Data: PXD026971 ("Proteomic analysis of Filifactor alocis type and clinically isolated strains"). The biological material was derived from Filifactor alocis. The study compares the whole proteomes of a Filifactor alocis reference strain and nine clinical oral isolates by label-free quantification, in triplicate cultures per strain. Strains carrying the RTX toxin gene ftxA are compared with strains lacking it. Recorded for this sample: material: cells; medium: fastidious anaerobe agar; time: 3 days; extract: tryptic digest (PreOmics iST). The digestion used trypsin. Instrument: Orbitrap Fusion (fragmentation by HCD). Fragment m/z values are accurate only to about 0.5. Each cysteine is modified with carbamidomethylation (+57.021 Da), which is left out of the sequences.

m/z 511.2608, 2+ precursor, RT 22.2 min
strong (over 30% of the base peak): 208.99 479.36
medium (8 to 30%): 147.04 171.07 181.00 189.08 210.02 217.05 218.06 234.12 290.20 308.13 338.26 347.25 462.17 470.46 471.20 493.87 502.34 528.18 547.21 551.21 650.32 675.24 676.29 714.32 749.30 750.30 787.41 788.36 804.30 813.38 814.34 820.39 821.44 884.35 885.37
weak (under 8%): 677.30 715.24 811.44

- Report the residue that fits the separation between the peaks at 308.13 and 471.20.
  The gap is 163.07, which matches tyrosine (Y), residue mass 163.06.

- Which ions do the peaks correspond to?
  y1 +K (147.04); y2 +S (234.12); y3 +L (347.25); y5 +GM[+15.9949] (551.21); y6 +Y (714.32); y7 +V (813.38); y8 +A (884.35); b2 +HA (208.99); b3 +V (308.13); b4 +Y (471.20); b5 +G (528.18); b6 +M[+15.9949] (675.24); b6(2+) (338.26); y2-NH3 (217.05); b3-H2O (290.20); a2 (181.00); p-H2O(2+) (502.34); y6 13C (715.24); y7 13C (814.34); y8 13C (885.37)

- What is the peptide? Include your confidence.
  HAVYGM[+15.9949]LSK (confidence 0.99)

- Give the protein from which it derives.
  Large ribosomal subunit protein uL13 (rplM, D6GR79), residues 103 to 111.

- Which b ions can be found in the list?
  b2, b3, b4, b5 and b6.

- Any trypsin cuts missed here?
  The peptide contains none.